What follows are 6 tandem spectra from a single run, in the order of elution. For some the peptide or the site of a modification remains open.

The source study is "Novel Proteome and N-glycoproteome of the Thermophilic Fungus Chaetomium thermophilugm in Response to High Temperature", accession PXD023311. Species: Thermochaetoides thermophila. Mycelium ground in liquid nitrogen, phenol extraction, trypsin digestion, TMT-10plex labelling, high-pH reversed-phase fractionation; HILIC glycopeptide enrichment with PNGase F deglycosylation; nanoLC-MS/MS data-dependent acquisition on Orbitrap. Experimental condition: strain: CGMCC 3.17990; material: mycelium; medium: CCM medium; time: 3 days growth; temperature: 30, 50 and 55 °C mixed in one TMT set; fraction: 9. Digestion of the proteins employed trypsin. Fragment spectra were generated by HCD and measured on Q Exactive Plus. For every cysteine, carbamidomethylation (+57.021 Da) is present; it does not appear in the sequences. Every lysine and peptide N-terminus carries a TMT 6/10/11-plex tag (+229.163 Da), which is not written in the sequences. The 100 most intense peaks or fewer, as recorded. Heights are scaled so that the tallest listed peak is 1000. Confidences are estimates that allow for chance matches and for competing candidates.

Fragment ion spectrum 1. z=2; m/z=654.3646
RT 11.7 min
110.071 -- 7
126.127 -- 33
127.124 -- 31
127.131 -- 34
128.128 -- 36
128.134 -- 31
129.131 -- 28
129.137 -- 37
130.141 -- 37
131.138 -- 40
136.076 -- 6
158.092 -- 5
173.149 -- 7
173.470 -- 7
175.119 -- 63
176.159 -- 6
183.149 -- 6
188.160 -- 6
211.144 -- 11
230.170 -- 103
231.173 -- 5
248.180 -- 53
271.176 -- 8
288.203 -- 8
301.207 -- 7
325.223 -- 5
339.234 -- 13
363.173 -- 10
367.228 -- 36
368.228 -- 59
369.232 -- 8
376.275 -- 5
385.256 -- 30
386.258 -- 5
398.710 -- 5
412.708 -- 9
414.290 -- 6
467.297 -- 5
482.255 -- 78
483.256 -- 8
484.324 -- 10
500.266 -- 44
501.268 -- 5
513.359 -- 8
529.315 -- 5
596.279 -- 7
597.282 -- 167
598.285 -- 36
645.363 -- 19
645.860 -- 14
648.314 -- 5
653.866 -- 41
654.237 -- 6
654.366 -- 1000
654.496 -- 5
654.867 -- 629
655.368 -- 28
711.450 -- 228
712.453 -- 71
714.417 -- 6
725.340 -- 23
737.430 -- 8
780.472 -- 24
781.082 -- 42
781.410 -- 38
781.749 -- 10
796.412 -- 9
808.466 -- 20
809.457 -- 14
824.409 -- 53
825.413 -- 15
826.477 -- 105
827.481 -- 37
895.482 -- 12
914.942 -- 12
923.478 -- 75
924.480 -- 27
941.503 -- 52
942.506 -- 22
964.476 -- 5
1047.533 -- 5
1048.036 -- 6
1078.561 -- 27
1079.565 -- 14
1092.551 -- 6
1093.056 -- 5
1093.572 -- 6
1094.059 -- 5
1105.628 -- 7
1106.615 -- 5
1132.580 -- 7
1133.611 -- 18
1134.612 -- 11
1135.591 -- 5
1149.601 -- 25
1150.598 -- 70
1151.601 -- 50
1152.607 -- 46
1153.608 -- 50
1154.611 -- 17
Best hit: ALSCYVPLR (confidence 0.60); or other (confidence 0.40)
Peak annotations:
ion	m/z
prec^2	654.366
prec^2 M+1	654.867
whole tag	230.170
b6	923.478
y1	175.119
y3-NH3	368.228
b5	824.409
tag reporter	131.138
tag reporter	129.137
tag reporter	130.141
tag reporter	128.128
tag reporter	127.131
tag reporter	126.127
tag reporter	128.134
tag reporter	127.124
y3	385.256
prec^2 M+2	655.368
tag reporter	129.131
b6 M+1	924.480
prec-H2O^2	645.363
b8	1133.611
b5 M+1	825.413
prec-H2O^2 M+1	645.860
a6	895.482
b8 M+1	1134.612
y4	484.324
y3-NH3 M+1	369.232
y2	288.203
y2-NH3	271.176
b1	301.207
a8	1105.628
b2	414.290
immonium Y	136.076
whole tag M+1	231.173
y3 M+1	386.258
y1-NH3	158.092
y4-NH3	467.297

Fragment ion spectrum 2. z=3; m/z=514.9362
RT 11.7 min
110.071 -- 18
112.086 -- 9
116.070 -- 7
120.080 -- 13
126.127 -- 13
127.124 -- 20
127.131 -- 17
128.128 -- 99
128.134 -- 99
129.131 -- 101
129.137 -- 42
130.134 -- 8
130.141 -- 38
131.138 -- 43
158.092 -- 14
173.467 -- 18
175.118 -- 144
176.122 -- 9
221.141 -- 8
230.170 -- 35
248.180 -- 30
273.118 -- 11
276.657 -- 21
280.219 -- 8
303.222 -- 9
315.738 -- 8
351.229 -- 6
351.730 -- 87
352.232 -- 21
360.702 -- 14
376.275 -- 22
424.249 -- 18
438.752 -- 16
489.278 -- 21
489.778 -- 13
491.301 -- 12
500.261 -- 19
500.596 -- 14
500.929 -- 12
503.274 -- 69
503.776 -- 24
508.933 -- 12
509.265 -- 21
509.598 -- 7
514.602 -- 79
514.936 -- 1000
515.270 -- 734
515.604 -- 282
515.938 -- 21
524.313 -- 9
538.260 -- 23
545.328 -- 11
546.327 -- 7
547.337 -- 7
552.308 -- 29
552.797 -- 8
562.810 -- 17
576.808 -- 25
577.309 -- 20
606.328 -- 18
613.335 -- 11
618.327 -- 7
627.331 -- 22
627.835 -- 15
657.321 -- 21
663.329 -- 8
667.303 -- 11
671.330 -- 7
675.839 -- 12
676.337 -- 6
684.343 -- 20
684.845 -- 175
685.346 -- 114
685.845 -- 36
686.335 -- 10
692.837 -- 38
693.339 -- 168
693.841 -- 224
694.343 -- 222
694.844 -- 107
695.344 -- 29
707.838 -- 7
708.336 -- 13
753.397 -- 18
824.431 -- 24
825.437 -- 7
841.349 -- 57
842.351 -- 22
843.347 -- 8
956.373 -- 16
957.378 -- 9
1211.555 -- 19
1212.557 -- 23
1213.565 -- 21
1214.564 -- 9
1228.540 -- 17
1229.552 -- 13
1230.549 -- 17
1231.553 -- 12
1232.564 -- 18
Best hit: no peptide assigned

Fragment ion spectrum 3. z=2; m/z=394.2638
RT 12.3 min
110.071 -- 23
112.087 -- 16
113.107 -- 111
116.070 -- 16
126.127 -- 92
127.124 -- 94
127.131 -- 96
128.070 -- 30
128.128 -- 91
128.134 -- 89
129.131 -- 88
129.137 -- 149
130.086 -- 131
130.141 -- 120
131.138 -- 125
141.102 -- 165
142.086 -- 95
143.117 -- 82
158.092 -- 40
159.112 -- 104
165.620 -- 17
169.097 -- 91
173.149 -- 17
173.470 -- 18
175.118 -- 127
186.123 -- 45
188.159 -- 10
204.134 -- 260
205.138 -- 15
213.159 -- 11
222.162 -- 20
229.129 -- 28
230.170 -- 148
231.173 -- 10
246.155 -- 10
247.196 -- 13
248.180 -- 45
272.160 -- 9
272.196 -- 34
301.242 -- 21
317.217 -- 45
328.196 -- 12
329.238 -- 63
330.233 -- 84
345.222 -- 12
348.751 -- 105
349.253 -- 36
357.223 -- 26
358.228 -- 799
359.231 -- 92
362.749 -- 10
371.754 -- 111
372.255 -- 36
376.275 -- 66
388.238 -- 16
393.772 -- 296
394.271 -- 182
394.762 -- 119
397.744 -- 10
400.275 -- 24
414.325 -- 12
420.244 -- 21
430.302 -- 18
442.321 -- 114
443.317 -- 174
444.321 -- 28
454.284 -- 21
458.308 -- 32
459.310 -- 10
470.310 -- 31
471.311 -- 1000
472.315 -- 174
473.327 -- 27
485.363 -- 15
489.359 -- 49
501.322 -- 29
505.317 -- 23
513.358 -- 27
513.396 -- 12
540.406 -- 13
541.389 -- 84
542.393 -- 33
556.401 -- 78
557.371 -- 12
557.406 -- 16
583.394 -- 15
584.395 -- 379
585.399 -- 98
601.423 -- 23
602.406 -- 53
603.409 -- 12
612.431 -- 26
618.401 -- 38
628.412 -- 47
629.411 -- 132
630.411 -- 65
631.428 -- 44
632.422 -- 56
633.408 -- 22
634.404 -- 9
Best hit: no reliable match

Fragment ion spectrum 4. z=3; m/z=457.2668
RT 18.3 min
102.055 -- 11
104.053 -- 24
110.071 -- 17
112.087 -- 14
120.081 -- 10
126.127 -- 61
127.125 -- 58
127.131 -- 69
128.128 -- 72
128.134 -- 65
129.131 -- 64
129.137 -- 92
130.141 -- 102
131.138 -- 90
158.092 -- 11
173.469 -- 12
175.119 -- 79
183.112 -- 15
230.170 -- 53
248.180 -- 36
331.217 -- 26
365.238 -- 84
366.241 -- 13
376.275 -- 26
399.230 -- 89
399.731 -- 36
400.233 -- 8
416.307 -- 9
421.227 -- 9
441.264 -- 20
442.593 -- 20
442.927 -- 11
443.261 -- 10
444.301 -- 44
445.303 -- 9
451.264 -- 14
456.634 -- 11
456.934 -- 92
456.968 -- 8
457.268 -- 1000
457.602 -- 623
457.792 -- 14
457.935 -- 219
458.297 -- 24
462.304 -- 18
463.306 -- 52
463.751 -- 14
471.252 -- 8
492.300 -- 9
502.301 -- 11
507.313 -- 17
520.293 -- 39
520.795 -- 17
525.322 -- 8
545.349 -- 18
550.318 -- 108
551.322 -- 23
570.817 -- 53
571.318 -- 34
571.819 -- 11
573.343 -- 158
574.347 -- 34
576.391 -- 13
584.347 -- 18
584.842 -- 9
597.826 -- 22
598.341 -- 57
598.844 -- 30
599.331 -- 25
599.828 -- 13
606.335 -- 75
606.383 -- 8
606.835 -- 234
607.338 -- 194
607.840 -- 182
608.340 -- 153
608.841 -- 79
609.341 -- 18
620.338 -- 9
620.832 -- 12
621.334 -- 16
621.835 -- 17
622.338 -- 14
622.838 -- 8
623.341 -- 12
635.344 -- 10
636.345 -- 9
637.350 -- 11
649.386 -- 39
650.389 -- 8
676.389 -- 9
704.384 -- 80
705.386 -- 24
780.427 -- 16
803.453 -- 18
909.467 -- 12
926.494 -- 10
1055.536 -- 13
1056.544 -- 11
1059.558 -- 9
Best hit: no confident match

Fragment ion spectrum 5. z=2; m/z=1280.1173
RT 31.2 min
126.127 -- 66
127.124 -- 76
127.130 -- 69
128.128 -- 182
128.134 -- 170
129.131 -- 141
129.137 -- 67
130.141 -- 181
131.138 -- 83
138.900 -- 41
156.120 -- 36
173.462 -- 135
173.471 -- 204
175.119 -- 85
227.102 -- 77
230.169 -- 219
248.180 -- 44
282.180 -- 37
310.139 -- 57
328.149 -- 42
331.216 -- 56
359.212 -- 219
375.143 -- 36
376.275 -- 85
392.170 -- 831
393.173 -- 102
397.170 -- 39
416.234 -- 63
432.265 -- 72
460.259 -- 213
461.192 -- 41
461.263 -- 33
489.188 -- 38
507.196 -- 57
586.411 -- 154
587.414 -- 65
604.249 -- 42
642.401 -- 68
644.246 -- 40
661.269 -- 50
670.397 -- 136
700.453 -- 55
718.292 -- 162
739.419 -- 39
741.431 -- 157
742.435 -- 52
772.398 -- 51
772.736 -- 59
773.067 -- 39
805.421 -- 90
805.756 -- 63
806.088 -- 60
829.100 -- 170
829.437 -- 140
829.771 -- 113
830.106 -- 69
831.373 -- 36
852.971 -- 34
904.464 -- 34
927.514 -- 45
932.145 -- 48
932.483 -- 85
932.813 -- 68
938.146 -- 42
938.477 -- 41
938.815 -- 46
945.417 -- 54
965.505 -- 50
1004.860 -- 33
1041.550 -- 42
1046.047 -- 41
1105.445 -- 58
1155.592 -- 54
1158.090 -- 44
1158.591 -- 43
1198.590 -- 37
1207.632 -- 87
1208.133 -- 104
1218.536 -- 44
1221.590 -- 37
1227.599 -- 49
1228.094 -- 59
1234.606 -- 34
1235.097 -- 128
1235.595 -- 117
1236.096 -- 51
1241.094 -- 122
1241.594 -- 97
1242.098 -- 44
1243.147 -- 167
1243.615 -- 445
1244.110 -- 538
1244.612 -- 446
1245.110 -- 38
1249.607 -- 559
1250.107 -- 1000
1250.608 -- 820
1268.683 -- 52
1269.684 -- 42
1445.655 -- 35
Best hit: none found

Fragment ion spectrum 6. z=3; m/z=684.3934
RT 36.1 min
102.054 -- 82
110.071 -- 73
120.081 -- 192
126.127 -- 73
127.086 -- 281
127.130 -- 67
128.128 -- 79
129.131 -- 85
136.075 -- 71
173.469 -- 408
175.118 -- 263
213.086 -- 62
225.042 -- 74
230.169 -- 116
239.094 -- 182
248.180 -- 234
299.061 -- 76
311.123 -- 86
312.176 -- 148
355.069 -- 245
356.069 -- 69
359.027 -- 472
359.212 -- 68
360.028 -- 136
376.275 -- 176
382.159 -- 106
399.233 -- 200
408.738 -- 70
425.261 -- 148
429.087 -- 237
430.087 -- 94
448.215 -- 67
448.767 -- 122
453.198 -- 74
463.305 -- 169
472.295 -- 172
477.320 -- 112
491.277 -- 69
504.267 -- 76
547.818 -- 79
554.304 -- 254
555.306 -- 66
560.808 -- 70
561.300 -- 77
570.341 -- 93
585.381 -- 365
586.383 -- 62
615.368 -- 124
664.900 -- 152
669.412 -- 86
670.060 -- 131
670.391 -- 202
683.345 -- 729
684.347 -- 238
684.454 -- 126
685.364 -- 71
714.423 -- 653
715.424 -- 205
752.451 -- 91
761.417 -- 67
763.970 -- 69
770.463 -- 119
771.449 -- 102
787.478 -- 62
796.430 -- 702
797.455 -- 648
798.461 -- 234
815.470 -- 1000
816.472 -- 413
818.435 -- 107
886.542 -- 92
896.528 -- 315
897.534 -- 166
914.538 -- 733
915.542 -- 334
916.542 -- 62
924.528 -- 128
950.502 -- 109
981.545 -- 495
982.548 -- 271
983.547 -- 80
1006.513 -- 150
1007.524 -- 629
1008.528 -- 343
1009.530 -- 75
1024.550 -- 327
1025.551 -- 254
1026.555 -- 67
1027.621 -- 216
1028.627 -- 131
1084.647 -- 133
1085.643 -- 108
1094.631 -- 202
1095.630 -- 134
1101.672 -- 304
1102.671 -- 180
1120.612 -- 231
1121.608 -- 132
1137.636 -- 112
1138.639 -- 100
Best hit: none found